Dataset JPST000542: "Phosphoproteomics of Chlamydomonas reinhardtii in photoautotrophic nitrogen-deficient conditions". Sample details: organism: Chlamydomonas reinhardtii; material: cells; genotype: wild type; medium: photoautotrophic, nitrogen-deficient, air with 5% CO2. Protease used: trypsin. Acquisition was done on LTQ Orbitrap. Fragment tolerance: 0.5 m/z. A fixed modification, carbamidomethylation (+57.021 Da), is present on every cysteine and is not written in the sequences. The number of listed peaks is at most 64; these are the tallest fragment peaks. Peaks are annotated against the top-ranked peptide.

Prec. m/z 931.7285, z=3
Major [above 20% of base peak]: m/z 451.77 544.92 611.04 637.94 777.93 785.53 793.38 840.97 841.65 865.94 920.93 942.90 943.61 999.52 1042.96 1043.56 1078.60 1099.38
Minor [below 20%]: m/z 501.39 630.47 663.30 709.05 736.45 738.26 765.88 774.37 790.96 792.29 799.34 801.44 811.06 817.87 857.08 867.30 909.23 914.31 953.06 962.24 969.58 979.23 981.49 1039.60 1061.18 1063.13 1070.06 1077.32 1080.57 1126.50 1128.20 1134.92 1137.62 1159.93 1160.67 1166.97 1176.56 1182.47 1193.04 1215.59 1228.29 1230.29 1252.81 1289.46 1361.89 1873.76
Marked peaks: {"y6": 630.47, "y9 2+": 451.77, "y10 2+": 501.39, "y11 2+": 544.92, "y15 2+": 785.53, "y18 2+": 942.90, "y19 2+": 999.52, "y20 2+": 1042.96, "y21 2+": 1078.60, "y22 2+": 1134.92, "y23 2+": 1193.04, "y24 2+": 1228.29, "b6": 709.05, "b8": 909.23, "b14 2+": 817.87, "y15-H3PO4 2+": 736.45, "y16-H2O 2+": 840.97, "b17-H2O": 1873.76, "b19-H3PO4 2+": 969.58}
Potential peptides:
  [Acetyl]-S[Phospho]EADLASLSVEDS[Phospho]QASVGSKPDAEAK [very likely, 85%]
  [Acetyl]-S[Phospho]EADLASLSVEDSQAS[Phospho]VGSKPDAEAK [long shot, 10%]
Positional isomers that this scan does not fully resolve.
Formula: C108H179N29O53P2 | Precursor mass error: -1.5 ppm | Matched intensity: 37% | Bond coverage: 13 of 25 | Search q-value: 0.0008 | Order taken from the database: S1-E2, S9-E11, D12-Q14, G18-K20, P21-K26